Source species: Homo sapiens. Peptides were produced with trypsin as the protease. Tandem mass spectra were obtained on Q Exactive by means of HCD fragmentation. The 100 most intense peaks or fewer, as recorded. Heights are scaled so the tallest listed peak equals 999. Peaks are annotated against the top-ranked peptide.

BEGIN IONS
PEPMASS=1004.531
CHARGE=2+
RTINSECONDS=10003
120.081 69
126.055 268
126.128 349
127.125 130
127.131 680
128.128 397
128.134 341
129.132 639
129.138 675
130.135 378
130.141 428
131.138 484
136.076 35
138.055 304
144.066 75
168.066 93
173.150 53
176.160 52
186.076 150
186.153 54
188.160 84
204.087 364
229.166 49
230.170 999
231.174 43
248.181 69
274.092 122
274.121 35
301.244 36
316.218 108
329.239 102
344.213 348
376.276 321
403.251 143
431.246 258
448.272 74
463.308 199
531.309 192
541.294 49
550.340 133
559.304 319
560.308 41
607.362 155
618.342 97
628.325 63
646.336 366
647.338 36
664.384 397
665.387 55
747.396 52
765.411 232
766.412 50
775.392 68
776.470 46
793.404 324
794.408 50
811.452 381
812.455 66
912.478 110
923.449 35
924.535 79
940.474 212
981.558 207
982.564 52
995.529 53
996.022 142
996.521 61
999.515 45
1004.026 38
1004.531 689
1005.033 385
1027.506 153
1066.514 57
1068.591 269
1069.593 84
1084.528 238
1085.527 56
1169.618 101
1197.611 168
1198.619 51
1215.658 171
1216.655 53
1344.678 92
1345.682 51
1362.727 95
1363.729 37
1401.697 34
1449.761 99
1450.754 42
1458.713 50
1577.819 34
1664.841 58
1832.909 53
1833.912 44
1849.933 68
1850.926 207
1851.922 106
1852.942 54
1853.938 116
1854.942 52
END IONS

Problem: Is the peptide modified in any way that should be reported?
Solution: Yes. What should be reported: a TMT 6/10/11-plex tag on the N-terminus and a TMT 6/10/11-plex tag on K15.

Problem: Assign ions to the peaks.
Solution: y1 +K[TMT6plex] = 376.276, y2 +S = 463.308, y3 +S = 550.340, y4 +G = 607.362, y5 +G = 664.384, y6 +F = 811.452, y7 +L = 924.535, y8 +G = 981.558, y9 +S = 1068.591, y10 +F = 1215.658, y11 +F = 1362.727, y12 +S = 1449.761, y13 +Q = 1577.819, y14 +S = 1664.841, b1 +[TMT6plex]-N = 344.213, b2 +S = 431.246, b3 +Q = 559.304, b4 +S = 646.336, b5 +F = 793.404, b6 +F = 940.474, b7 +S = 1027.506, b8 +G = 1084.528, b9 +L = 1197.611, b10 +F = 1344.678, b11 +G = 1401.697, b12 +G = 1458.713, b3-H2O = 541.294, b4-H2O = 628.325, b5-H2O = 775.392, b6-NH3 = 923.449, b8-H2O = 1066.514, a1 = 316.218, a2 = 403.251, a3 = 531.309, a4 = 618.342, a5 = 765.411, a6 = 912.478, a7 = 999.515, a9 = 1169.618, precursor-H2O++ = 995.529, precursor-NH3++ = 996.022, precursor++ = 1004.531, imm(F) = 120.081, intact tag = 230.170, reporter = 126.128, reporter = 127.125, reporter = 127.131, reporter = 128.128, reporter = 128.134, reporter = 129.132, reporter = 129.138, reporter = 130.135, reporter = 130.141, reporter = 131.138, intact tag iso1 = 231.174, b3 iso1 = 560.308, b4 iso1 = 647.338, y5 iso1 = 665.387, a5 iso1 = 766.412, b5 iso1 = 794.408, y6 iso1 = 812.455, y8 iso1 = 982.564, precursor-NH3++ iso1 = 996.521, precursor++ iso1 = 1005.033, y9 iso1 = 1069.593, b8 iso1 = 1085.527, b9 iso1 = 1198.619, y10 iso1 = 1216.655, b10 iso1 = 1345.682, y11 iso1 = 1363.729, y12 iso1 = 1450.754

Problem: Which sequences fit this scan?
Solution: [TMT6plex]-NSQSFFSGLFGGSSK[TMT6plex] (confidence 99%)

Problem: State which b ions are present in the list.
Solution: b1, b2, b3, b4, b5, b6, b7, b8, b9, b10, b11 and b12.